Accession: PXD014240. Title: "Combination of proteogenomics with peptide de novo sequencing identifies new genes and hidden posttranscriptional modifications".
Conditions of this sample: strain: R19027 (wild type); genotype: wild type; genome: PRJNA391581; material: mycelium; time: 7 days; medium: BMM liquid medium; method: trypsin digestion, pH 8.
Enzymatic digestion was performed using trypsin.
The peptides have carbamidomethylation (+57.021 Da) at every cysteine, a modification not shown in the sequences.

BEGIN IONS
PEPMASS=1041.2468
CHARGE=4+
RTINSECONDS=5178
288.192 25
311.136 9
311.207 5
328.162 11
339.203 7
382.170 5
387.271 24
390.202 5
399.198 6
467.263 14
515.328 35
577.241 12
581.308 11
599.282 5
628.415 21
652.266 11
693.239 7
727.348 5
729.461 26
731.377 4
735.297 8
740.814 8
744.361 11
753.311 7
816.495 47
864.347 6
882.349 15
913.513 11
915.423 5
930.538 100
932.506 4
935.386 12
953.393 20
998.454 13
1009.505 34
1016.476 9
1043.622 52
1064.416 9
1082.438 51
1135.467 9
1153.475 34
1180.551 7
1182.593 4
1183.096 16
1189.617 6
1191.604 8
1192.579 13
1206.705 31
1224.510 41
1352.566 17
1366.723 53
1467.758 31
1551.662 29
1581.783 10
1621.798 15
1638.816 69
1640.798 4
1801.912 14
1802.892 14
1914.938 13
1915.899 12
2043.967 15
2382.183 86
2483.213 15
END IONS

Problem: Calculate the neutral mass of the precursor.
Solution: The m/z less the proton mass (1.00728), all multiplied by 4, is 4160.958 Da.

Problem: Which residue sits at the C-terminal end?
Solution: R, arginine.

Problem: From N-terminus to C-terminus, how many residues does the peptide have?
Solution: 38 residues long.

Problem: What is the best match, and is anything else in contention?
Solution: FIEDM[Oxidation]TEAEAAQQAGATPAGLQNYGNTCYLNSTLQVLR - 99%

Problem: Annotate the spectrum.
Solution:
- y3, 387.271
- y4, 515.328
- y5, 628.415
- y6, 729.461
- y7, 816.495
- y8, 930.538
- y9, 1043.622
- y11, 1366.723
- y12, 1467.758
- y13, 1581.783
- y14, 1638.816
- y15, 1801.912
- y17, 2043.967
- y21, 2382.183
- y21++, 1191.604
- y22, 2483.213
- y31++, 1640.798
- b3, 390.202
- b5, 652.266
- b6, 753.311
- b7, 882.349
- b8, 953.393
- b9, 1082.438
- b10, 1153.475
- b11, 1224.510
- b12, 1352.566
- b14, 1551.662
- y8-NH3, 913.513
- y14-NH3, 1621.798
- y21-H2O++, 1182.593
- y21-NH3++, 1183.096
- b6-H2O, 735.297
- b7-H2O, 864.347
- b8-H2O, 935.386
- b9-H2O, 1064.416
- b10-H2O, 1135.467
- internal AQQ, 328.162
- internal PAGL, 339.203
- internal AAQQ, 399.198
- internal PAGLQ, 467.263
- internal PAGLQN, 581.308

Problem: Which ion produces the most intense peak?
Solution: The peak at m/z 930.538 is the ion y8, which here means the last 8 residues (NSTLQVLR), charge 1+.